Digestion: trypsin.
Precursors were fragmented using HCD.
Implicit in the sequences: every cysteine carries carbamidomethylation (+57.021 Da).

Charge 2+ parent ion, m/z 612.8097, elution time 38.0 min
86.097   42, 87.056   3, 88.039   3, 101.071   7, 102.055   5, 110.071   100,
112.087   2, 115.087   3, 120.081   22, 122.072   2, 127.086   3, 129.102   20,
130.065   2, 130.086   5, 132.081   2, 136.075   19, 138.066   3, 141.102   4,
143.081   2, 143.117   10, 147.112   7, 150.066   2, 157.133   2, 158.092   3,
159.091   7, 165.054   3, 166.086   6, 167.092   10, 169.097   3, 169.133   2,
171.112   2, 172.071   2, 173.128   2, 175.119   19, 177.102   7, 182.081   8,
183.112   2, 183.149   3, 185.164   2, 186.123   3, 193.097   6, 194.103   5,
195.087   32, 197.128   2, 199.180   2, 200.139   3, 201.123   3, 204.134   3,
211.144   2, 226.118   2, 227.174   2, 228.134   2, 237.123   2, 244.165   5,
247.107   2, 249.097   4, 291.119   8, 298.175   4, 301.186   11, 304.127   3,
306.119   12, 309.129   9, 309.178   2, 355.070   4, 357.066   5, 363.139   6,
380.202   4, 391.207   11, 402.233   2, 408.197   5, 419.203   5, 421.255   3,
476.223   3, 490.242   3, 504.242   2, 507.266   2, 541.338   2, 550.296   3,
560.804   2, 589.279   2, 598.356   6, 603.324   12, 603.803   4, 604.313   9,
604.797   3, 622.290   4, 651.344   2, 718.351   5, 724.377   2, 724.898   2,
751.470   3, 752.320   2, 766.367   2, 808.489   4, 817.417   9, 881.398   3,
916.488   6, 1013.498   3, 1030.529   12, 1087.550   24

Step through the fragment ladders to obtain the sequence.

The precursor sits at m/z 612.8097 with charge 2+, so the neutral mass is 1223.605 Da.

In the y series, reading runs from the C-terminus and begins at water plus a proton (19.018):
y1 175.119: +156.101 = R
y3 490.242: +315.123 = tentatively E + W, order unknown
y4 603.324: +113.082 = L/I
y5 718.351: +115.027 = D
y6 817.417: +99.066 = V
y7 916.488: +99.071 = V
y8 1030.529: +114.041 = N
y9 1087.550: +57.021 = G
How far from the last y ion to MH+? 137.06 = H

b series, read from the N-terminus, beginning at a proton (1.007):
b2 195.087: +194.080 = tentatively G + H, order unknown
b3 309.129: +114.042 = N
b4 408.197: +99.068 = V
b5 507.266: +99.069 = V
b6 622.290: +115.024 = D

Result: HGNVVDL(315.123 Da)R, incomplete where a mass is shown. L is written for L/I.

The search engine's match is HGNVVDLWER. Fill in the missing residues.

WE weighs 315.122, for the gap of 315.123.
Total: 1223.605 Da calculated, 1223.605 Da from the precursor.

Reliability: 0.99
Peak annotations: 175.12 [y1 +R]; 490.24 [y3 +WE]; 603.32 [y4 +L]; 718.35 [y5 +D]; 817.42 [y6 +V]; 916.49 [y7 +V]; 1030.53 [y8 +N]; 1087.55 [y9 +G]; 195.09 [b2 +HG]; 309.13 [b3 +N]; 408.20 [b4 +V]; 507.27 [b5 +V]; 622.29 [b6 +D]; 158.09 [y1-NH3]; 1013.50 [y8-NH3]; 291.12 [b3-H2O]; 167.09 [a2]; 380.20 [a4]; 603.80 [precursor-H2O++]; 172.07 [int GN]; 86.10 [imm(L/I)]; 87.06 [imm(N)]; 88.04 [imm(D)]; 102.06 [imm(E)]; 110.07 [imm(H)]; 112.09 [imm(R-NH3)]; 159.09 [imm(W)]